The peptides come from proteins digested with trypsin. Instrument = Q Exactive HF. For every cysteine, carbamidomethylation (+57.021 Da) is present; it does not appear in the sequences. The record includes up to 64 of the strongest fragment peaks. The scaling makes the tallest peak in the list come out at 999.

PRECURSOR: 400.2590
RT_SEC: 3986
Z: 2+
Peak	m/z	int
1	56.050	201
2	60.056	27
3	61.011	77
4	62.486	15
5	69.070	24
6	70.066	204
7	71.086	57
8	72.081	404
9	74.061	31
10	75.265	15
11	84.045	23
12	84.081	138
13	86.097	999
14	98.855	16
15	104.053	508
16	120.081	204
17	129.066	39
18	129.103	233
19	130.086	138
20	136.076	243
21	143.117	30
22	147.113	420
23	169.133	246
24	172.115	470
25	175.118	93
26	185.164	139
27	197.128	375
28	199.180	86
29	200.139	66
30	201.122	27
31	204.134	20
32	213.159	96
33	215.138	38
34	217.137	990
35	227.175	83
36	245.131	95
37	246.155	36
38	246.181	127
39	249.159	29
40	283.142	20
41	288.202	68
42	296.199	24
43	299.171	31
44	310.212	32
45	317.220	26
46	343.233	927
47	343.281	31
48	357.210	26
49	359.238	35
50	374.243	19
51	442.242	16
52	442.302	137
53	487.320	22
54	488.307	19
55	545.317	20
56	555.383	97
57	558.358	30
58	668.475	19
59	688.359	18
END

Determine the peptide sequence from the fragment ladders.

For precursor m/z 400.2590 and charge 2+: neutral mass 798.503 Da.

Reading the y ions from the C-terminus, with water plus a proton (19.018) as the start:
y1 147.113: +128.095 = K
y2 246.181: +99.068 = V
y3 343.233: +97.052 = P
y4 442.302: +99.069 = V
y5 555.383: +113.081 = L/I
y6 668.475: +113.092 = L/I
Last y -> MH+ (whole peptide): 131.04 = M

For the matched peptide, MIIVPVK, the calculated mass is 798.504 Da. The mass differences alone cannot distinguish L from I.

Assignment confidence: 0.99
Fragment ions: imm L/I (86.097), a2 (217.137), y3 (343.233), imm M (104.053), y1 (147.113), imm V (72.081), internal-VP (197.128), internal-VP-CO (169.133), y1-H2O (129.103), imm P (70.066), internal-IV-CO (185.164), imm K-NH3 (84.081), y1-NH3 (130.086), y4 (442.302), y2 (246.181), y5 (555.383), internal-IV (213.159), b2 (245.131), internal-II-CO (199.180), internal-II (227.175), internal-IVP (310.212), internal-VPV (296.199), y6 (668.475)